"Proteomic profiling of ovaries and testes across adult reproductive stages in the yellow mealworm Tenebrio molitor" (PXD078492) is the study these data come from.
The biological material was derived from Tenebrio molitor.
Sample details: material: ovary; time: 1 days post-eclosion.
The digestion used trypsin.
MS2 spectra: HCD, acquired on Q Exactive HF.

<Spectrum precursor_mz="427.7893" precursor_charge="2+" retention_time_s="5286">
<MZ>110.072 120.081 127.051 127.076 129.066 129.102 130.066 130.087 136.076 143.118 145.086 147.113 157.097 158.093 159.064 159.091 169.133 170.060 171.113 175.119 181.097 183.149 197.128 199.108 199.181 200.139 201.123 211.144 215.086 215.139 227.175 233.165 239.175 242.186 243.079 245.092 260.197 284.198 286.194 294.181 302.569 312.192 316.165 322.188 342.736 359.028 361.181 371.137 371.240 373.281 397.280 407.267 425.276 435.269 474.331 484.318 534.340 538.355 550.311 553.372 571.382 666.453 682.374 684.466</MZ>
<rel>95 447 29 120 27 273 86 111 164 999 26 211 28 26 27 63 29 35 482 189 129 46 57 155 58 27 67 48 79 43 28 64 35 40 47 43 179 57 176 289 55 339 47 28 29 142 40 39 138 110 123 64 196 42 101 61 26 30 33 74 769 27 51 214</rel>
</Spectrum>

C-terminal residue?
Residue: lysine (K).

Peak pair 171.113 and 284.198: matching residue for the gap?
The gap amounts to 113.085; the matching residue is leucine or isoleucine (L/I) at residue mass 113.084.

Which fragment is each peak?
143.12  a2
571.38  y5
171.11  b2
312.19  int LPT
294.18  int LPT-H2O
129.10  y1-H2O
684.47  y6
147.11  y1
425.28  int LLPT
260.20  y2
286.19  y5++
199.11  int PT
181.10  int PT-H2O
130.09  y1-NH3
373.28  y3
474.33  y4
553.37  y5-H2O
199.18  int LL-CO
197.13  int TI-H2O
284.20  b3
211.14  int LP
183.15  int LP-CO
215.14  int TI
242.19  y2-H2O
342.74  y6++
227.18  int LL
666.45  y6-H2O

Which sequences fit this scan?
GLLPTILK
Estimated probability: 0.99
Not ruled out: -